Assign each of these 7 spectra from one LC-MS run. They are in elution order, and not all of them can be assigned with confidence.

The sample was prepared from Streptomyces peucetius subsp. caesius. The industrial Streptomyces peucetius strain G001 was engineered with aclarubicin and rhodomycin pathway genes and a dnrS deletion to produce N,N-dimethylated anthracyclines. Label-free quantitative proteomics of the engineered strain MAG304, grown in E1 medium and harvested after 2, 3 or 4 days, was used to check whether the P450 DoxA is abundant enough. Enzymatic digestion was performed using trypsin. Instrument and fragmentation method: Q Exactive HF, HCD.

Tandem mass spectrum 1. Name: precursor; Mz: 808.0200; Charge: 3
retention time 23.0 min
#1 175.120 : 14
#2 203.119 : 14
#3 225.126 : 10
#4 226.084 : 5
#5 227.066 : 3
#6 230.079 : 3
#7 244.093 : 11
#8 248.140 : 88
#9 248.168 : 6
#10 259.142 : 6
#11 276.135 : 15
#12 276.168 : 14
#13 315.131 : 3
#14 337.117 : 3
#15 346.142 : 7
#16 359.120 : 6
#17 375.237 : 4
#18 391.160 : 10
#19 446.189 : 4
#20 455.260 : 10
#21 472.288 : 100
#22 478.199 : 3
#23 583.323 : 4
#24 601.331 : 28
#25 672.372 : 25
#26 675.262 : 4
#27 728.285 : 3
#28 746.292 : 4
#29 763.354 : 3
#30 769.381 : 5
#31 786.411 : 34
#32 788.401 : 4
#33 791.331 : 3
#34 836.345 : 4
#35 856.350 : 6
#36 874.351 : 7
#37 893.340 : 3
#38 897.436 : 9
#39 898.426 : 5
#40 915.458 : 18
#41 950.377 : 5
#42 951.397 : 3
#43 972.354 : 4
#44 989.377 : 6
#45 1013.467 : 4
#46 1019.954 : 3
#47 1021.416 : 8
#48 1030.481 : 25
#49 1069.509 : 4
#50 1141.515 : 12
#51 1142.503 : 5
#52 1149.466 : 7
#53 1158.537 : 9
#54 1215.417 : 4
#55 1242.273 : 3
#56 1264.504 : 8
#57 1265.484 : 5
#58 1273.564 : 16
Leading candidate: [+57.0215]-AFDSDKDNAQDQDENAEPVTR
Conf.: leaning, 70%
Observed mass: 2421.038 Da
Fragment assignments:
ion	m/z
y(4)	472.29
a(2)	248.14
y(7)	786.41
y(5)	601.33
y(9)	1030.48
y(6)	672.37
y(8)	915.46
y(11)	1273.56
b(2)	276.14
y(1)	175.12
y(2)	276.17
y(10)-NH3	1141.52
internal QD	244.09
b(3)	391.16
y(4)-NH3	455.26
y(8)-H2O	897.44
y(10)	1158.54
b(11)	1264.50
b(9)	1021.42
b(10)	1149.47
internal DQD	359.12
y(2)-NH3	259.14
y(8)-NH3	898.43
y(7)-NH3	769.38
b(8)	950.38
y(9)-NH3	1013.47
y(5)-H2O	583.32
b(7)	836.35
internal DSDK	446.19
y(3)	375.24
b(4)	478.20
internal AQD	315.13
internal DN	230.08

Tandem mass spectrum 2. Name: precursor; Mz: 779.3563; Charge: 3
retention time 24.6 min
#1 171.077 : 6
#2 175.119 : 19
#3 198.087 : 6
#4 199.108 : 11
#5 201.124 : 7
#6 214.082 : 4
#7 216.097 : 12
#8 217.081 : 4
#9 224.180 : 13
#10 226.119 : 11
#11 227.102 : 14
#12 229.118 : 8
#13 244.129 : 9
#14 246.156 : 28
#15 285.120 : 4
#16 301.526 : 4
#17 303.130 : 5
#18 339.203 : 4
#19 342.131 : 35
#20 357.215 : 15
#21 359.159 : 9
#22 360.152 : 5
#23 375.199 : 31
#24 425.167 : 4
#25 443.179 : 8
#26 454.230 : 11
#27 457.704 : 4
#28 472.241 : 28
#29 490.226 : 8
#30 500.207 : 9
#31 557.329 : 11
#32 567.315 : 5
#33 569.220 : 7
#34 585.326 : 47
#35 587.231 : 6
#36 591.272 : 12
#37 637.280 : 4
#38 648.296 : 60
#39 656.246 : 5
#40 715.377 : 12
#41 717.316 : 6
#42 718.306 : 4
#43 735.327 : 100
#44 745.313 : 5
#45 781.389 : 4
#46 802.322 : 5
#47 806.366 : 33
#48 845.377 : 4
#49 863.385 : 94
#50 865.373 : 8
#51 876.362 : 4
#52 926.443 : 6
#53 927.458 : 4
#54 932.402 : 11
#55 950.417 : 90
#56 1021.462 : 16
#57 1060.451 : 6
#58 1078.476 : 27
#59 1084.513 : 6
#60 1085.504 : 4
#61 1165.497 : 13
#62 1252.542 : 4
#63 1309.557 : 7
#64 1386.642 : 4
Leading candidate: LDKDLPED[+14.0157]SGSSGASGASGTDEAR
Conf.: tentative, 55%
Runners-up: LDKDLPE[+14.0157]DSGSSGASGASGTDEAR [doubtful, 25%]
The site of the modification is ambiguous.
Observed mass: 2335.047 Da
Fragment assignments, taking the likeliest candidate:
ion	m/z
y(7)	735.33
y(9)	863.39
y(10)	950.42
y(6)	648.30
b(5)	585.33
y(8)	806.37
y(3)	375.20
y(2)	246.16
b(4)	472.24
y(12)	1078.48
y(1)	175.12
y(11)	1021.46
b(3)	357.22
internal PE	227.10
y(13)	1165.50
internal SGA	216.10
y(5)	591.27
a(5)	557.33
internal PE-CO	199.11
b(4)-H2O	454.23
y(10)-H2O	932.40
y(7)-H2O(2+)	359.16
internal DK	244.13
y(4)	490.23
b(2)	229.12
internal PED[+14.0157]S	443.18
a(2)	201.12
y(15)	1309.56
internal SGA-H2O	198.09
y(7)-H2O	717.32
internal PED[+14.0157]SGS	587.23
b(10)	1084.51
b(5)-H2O	567.32
internal SSGA	303.13
internal D[+14.0157]S	217.08
y(9)-H2O	845.38
y(7)-NH3	718.31
b(3)-H2O	339.20
y(19)(2+)	876.36
y(14)	1252.54
b(14)	1386.64

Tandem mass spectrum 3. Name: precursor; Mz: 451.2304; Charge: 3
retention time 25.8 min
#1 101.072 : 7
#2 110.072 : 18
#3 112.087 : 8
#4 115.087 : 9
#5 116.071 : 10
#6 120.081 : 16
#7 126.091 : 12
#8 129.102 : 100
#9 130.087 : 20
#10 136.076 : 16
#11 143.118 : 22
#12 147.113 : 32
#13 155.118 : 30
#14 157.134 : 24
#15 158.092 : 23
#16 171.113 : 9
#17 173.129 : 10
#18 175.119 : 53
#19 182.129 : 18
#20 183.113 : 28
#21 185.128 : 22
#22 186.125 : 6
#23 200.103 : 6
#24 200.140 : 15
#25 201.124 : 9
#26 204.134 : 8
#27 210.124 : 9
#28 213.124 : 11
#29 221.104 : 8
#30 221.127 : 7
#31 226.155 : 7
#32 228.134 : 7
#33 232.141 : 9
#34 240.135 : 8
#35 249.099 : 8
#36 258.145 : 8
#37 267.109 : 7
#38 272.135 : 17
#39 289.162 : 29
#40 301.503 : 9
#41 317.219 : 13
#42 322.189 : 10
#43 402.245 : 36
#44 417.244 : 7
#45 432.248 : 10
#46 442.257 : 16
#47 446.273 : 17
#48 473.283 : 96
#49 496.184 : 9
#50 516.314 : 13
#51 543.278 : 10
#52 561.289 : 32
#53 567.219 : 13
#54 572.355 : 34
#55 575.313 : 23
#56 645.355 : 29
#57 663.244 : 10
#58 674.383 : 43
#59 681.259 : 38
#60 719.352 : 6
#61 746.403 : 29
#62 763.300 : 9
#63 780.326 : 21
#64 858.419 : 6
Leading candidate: EHNN[+0.9840]ANVVAIGGR
Conf.: tentative, 55%
Runners-up: EHN[+0.9840]NANVVAIGGR [tentative, 40%]
The site of the modification is ambiguous.
Protein's organism: Streptomyces peucetius | Observed mass: 1350.669 Da
Fragment assignments, taking the likeliest candidate:
ion	m/z
y(5)	473.28
y(1)	175.12
b(6)	681.26
y(4)	402.25
y(6)	572.36
y(3)	289.16
y(1)-NH3	158.09
b(7)	780.33
immonium H	110.07
y(3)-NH3	272.14
b(5)	567.22
b(6)-H2O	663.24
y(2)	232.14
b(4)	496.18
b(7)-NH3	763.30
immonium R-NH3	112.09
b(2)-H2O	249.10
b(2)	267.11
internal IGG	228.13

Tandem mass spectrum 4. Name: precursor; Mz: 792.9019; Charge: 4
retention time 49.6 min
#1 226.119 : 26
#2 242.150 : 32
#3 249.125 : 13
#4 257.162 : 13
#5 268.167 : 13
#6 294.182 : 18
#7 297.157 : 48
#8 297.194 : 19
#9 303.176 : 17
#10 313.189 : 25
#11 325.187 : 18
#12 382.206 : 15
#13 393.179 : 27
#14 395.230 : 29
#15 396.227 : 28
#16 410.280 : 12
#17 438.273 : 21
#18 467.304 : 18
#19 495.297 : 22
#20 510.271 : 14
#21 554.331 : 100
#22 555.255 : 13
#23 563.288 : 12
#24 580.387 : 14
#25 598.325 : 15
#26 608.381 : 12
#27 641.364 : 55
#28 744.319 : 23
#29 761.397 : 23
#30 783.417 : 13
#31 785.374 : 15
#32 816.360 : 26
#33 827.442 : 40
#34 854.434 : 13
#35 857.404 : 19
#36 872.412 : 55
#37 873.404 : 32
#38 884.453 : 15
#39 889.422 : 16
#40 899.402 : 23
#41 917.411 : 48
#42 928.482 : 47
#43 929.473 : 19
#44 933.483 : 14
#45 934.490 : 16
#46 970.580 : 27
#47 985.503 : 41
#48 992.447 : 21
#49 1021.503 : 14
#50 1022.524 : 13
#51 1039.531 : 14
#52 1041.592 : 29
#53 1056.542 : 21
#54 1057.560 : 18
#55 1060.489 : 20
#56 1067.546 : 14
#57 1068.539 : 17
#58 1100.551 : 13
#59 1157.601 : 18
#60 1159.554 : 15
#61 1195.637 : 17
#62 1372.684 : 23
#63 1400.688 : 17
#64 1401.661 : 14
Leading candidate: GPREDGGFTPTLTAPGAAVNTTQTWSPGGPVK as its M+1 isotope
Conf.: fairly confident, 90%
Mods: none | Observed mass: 3167.578 Da (M+1 peak)
Fragment assignments:
ion	m/z
y(6)	554.33
y(7)	641.36
internal APGA	297.16
b(9)	917.41
y(9)	928.48
y(8)	827.44
internal AAV	242.15
internal PGAAV	396.23
internal APG	226.12
b(8)	816.36
b(9)-H2O	899.40
y(13)	1372.68
y(10)	1056.54
y(11)	1157.60
b(14)	1400.69
y(22)-H2O(2+)	1068.54
a(9)	889.42
y(18)(2+)	884.45
y(10)-NH3	1039.53
internal PGAAVN	510.27
b(5)	555.26

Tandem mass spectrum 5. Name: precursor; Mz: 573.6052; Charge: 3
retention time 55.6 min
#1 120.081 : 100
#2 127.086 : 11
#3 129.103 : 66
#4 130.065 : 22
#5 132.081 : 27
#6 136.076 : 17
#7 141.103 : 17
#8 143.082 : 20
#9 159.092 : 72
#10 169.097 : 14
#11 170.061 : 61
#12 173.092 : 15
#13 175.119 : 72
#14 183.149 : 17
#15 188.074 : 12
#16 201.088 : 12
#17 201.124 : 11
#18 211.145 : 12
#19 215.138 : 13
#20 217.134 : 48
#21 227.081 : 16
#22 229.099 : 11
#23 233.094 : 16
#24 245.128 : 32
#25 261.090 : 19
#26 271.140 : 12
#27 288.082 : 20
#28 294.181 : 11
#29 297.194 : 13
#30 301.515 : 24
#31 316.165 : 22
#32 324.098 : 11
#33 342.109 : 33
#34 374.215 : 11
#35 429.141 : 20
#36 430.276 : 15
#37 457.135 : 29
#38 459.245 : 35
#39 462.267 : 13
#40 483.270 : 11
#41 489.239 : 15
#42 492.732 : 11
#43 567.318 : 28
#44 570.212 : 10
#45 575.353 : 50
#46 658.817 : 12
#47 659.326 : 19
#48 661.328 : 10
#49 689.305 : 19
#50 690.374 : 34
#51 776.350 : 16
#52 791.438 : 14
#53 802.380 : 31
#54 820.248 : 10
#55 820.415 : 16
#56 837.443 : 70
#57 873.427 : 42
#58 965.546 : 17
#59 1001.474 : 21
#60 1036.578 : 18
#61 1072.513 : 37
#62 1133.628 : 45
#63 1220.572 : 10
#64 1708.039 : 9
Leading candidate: AAMEPFAQALDDFHR
Conf.: confident, 99%
Mods: none | Protein's organism: Streptomyces peucetius | Observed mass: 1717.794 Da
Fragment assignments:
ion	m/z
immonium F	120.08
y(1)	175.12
y(7)	873.43
y(9)	1072.51
y(3)	459.25
y(6)	802.38
internal PFA	316.17
y(8)	1001.47
b(2)	143.08
y(5)	689.31
y(11)(2+)	658.82
internal AQA	271.14
y(8)-NH3(2+)	492.73

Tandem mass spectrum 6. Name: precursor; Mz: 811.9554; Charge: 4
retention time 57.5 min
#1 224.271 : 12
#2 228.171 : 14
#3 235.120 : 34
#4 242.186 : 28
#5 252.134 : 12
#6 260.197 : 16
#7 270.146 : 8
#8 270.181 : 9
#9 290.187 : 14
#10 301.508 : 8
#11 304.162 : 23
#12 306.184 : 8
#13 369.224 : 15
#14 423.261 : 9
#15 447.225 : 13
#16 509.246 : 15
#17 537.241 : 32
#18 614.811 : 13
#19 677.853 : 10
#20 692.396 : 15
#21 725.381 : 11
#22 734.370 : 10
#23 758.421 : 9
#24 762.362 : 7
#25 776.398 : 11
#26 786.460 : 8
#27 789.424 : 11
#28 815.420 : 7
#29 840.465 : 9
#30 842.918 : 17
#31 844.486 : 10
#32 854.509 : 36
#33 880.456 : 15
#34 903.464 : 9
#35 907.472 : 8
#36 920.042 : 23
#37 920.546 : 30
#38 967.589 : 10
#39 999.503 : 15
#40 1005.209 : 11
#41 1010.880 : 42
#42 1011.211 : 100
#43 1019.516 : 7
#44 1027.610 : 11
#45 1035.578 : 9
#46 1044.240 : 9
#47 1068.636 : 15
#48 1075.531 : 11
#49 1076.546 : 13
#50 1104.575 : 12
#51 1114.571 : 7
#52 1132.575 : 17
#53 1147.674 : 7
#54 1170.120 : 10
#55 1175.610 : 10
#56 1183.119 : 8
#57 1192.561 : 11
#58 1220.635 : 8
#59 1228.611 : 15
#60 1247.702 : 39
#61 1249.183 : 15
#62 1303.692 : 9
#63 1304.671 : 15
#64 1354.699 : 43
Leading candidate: LVGGSTPHPGASLTEPAVLTRPLGELPATYIK as its M+2 isotope
Conf.: fairly confident, 90%
Mods: none | Observed mass: 3243.792 Da (M+2 peak)
Fragment assignments:
ion	m/z
y(30)(3+) 13C	1011.21
y(30)(3+)	1010.88
y(24)(2+)	1247.70
y(17)(2+) 13C	920.55
a(3)	242.19
y(17)(2+)	920.04
y(2)	260.20
y(6)	692.40
y(3)	423.26
b(3)	270.18
b(10)	903.46
y(14)(2+)	786.46

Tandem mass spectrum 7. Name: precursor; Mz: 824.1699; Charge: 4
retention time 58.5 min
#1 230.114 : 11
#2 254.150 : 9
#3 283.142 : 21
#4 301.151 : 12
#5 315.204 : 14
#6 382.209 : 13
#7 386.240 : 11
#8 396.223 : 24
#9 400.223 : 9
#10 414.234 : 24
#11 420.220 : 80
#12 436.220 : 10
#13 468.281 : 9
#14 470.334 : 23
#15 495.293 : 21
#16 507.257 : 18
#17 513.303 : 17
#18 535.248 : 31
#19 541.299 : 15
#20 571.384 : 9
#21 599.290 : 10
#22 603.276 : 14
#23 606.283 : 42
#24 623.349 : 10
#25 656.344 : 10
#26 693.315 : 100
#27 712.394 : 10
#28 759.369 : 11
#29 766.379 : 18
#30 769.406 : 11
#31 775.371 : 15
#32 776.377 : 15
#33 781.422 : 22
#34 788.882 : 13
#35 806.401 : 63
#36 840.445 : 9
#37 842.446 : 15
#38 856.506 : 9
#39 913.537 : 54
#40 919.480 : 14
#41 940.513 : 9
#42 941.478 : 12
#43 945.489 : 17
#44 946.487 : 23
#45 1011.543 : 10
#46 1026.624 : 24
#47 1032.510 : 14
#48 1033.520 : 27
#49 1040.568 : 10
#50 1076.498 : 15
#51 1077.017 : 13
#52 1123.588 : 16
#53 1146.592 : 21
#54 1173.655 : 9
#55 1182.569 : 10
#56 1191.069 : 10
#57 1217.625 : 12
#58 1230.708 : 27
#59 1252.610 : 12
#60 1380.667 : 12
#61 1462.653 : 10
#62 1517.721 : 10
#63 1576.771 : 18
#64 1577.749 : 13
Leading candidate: AGTALVGAASIGTAGTLAYEHQEGFILSADGSTR as its M+1 isotope
Conf.: confident, 99%
Mods: none | Observed mass: 3292.650 Da (M+1 peak)
Fragment assignments:
ion	m/z
y(7)	693.32
y(4)	420.22
y(8)	806.40
y(6)	606.28
y(5)	535.25
b(5)	414.23
b(5)-H2O	396.22
b(10)-H2O	781.42
b(6)-H2O	495.29
b(4)-H2O	283.14
b(6)	513.30
y(11)	1123.59
y(20)(2+)	1076.50
y(22)(3+)	775.37
y(9)	919.48
b(23)-NH3(2+)	1077.02
b(4)	301.15
y(12)	1252.61
y(13)	1380.67
y(14)(2+)	759.37
b(3)	230.11
a(5)	386.24
y(14)	1517.72
b(8)-H2O	623.35
b(9)	712.39
y(23)(2+)	1191.07
y(23)-NH3(2+)	1182.57